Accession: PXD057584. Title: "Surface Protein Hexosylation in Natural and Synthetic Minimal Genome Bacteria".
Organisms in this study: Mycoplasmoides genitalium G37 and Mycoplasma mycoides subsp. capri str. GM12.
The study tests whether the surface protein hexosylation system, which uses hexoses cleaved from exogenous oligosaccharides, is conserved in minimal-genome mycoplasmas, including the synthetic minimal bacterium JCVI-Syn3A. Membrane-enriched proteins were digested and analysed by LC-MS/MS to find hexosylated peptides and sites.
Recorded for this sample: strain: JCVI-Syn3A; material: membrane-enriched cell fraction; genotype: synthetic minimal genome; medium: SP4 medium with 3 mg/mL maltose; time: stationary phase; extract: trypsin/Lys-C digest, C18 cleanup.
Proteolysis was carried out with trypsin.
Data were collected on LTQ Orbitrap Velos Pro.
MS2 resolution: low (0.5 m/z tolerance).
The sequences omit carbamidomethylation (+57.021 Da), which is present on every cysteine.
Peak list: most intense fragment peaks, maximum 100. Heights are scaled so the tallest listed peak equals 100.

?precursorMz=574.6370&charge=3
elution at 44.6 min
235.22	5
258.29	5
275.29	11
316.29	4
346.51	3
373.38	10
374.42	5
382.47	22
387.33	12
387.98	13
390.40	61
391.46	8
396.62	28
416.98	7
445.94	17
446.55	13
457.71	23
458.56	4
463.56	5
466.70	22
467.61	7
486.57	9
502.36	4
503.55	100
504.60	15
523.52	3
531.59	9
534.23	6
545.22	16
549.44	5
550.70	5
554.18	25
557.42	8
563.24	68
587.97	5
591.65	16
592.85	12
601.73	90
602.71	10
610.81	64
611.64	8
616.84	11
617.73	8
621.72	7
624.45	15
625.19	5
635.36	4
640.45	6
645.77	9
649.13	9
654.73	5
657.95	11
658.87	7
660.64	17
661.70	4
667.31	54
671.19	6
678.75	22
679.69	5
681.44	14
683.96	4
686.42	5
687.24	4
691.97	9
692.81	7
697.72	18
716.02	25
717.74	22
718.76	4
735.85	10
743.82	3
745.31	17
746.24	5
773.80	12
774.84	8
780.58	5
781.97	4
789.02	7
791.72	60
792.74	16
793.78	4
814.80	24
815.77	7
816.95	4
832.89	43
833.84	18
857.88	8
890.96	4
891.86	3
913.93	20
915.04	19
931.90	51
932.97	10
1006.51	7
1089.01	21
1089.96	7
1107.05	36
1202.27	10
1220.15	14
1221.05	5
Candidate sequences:
- FSEVQSIVDTLLDQK (secure)
Error: +0.5 ppm | Explained intensity: 57% | Residues whose order the peaks leave open: F1-V4, Q14-K15
Matched peaks:
* 275.29 = y2
* 346.51 = b3-H2O
* 373.38 = y3-NH3
* 390.40 = y3
* 391.46 = y3 isotope
* 396.62 = b7^2
* 416.98 = y7^2
* 445.94 = b8^2
* 457.71 = y8-H2O^2
* 463.56 = b4
* 466.70 = y8^2
* 486.57 = y4-NH3
* 503.55 = y4
* 504.60 = y4 isotope
* 545.22 = b10-H2O^2
* 554.18 = b10^2
* 591.65 = b5
* 601.73 = b11-H2O^2
* 610.81 = b11^2
* 616.84 = y5
* 660.64 = b6-H2O
* 661.70 = b6-H2O isotope
* 667.31 = b12^2
* 678.75 = b6
* 679.69 = b6 isotope
* 717.74 = y6
* 718.76 = y6 isotope
* 735.85 = y13-H2O^2
* 791.72 = b7
* 792.74 = b7 isotope
* 832.89 = y7
* 833.84 = y7 isotope
* 931.90 = y8
* 932.97 = y8 isotope